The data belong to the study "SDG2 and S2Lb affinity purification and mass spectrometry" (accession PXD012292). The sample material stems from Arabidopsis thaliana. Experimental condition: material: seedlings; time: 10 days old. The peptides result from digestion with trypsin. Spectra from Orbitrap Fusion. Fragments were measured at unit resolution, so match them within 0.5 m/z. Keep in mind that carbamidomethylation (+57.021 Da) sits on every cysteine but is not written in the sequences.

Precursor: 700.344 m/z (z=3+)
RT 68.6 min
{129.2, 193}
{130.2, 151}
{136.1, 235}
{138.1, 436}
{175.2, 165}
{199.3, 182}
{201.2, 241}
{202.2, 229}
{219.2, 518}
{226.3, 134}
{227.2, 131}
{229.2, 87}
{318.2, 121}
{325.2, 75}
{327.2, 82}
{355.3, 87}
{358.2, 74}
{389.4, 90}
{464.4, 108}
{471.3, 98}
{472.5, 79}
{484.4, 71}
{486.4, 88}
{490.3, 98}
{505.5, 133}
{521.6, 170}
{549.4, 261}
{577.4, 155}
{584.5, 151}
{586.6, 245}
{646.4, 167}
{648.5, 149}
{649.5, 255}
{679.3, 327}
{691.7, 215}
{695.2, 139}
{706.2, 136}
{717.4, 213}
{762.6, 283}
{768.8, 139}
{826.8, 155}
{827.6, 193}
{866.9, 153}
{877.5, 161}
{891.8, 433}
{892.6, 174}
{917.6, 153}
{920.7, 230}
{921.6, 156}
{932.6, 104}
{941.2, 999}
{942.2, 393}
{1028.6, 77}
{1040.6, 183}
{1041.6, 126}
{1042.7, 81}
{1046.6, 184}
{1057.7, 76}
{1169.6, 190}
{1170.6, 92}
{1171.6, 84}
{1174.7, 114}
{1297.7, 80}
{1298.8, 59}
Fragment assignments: 136.1 [immonium Y], 175.2 [y1], 201.2 [b2-H2O], 219.2 [b2], 318.2 [b3], 389.4 [y3], 471.3 [y11+++], 549.4 [y4], 648.5 [y5], 649.5 [y10++], 706.2 [y11++], 717.4 [b12-H2O++], 762.6 [y6 or y12++], 877.5 [y7], 891.8 [y14++], 941.2 [y15++], 1040.6 [y8], 1169.6 [y9], 1170.6 [y9 13C], 1297.7 [y10], 1298.8 [y10 13C]
Proposed peptide: AM[+15.9949]VEELLKEYDNVCTLR
Reliability: 0.99
Modifications: oxidation on M2 | Calculated monoisotopic mass: 2098.0075 Da | Share of listed intensity explained: 43% | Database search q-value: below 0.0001 | Protein: Trifunctional UDP-glucose 4,6-dehydratase/UDP-4-keto-6-deoxy-D-glucose 3,5-epimerase/UDP-4-keto-L-rhamnose-reductase RHM1 (RHM1, Q9SYM5) | Organism: Arabidopsis thaliana | Observed mass: 2098.010 Da